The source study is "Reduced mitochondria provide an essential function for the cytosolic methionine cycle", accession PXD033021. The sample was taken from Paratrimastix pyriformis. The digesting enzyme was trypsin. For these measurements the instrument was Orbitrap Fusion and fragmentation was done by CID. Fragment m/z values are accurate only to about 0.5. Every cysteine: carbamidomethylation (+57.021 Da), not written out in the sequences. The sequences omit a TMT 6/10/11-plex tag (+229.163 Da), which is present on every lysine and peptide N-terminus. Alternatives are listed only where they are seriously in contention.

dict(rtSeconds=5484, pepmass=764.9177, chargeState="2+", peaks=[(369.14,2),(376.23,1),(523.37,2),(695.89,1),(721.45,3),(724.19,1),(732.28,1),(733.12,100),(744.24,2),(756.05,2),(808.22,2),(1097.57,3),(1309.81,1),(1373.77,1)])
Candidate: M[Oxidation]MGQDVVFK [leaning, 65%] or MM[Oxidation]GQDVVFK [doubtful, 25%]
The peaks do not settle the modification site.
Taxon: Paratrimastix pyriformis
Explained peaks (best match):
- y1, 376.23
- y2, 523.37
- y4, 721.45